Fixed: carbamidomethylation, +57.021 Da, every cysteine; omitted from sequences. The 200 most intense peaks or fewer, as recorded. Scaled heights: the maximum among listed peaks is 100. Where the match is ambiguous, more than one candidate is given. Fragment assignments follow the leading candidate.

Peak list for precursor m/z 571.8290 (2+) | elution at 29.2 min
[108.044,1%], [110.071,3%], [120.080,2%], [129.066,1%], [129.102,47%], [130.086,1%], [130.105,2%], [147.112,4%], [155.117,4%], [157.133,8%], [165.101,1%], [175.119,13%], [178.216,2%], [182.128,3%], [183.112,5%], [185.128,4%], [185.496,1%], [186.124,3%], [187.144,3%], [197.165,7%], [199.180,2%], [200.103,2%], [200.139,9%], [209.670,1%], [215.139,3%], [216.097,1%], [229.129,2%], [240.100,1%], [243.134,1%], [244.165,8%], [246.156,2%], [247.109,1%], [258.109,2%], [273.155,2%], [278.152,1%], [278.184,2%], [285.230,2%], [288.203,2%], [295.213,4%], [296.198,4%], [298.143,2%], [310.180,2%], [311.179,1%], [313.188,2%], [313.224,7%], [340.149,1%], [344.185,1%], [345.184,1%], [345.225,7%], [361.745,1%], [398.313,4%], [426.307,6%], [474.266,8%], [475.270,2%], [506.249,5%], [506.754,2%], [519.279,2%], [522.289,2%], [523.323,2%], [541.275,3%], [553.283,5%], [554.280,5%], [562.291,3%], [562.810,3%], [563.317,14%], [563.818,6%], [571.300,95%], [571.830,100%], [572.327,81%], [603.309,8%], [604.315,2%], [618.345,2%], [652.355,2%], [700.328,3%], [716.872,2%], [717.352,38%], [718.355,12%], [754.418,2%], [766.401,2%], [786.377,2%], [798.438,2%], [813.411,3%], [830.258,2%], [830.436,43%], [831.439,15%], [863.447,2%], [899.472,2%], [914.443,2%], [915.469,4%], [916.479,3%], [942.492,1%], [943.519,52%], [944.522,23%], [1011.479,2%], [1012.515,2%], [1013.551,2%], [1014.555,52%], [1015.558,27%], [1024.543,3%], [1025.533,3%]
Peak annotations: y1 = 175.119 | y2 = 246.156 | y3 = 345.225 | y4 = 474.266 | y5 = 603.309 | y6 = 717.352 | y7 = 830.436 | y8 = 943.519 | y9 = 1014.555 | b2 = 200.139 | b3 = 313.224 | b4 = 426.307 | b7 = 798.438 | y2-NH3 = 229.129 | y6-NH3 = 700.328 | y7-NH3 = 813.411 | b2-H2O = 182.128 | b2-NH3 = 183.112 | b3-H2O = 295.213 | b3-NH3 = 296.198 | b5-NH3 = 523.323 | a3 = 285.230 | a4 = 398.313 | p-NH3 2+ = 563.317 | p 2+ = 571.830 | internal-AL-CO = 157.133 | internal-AL = 185.128 | y4 isotope = 475.270 | p-NH3 2+ isotope = 563.818 | p 2+ isotope = 572.327 | y5 isotope = 604.315 | y6 isotope = 718.355 | y7 isotope = 831.439 | y8 isotope = 944.522 | y9 isotope = 1015.558
Likeliest peptide: KALLNEEVAR
Estimated probability: 99%
Modifications: none | Chemical formula: C49H87N15O16 | Matched intensity: 66% | Cleavages seen: 9 of 9 | From protein: Lecithin retinol acyltransferase (LRAT, O95237) | Residues whose order the peaks leave open: none

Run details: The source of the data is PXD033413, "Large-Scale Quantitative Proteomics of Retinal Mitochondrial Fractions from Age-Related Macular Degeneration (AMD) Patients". Origin (species): Homo sapiens. Enzymatic digestion was performed using trypsin. Measured on Orbitrap Fusion Lumos.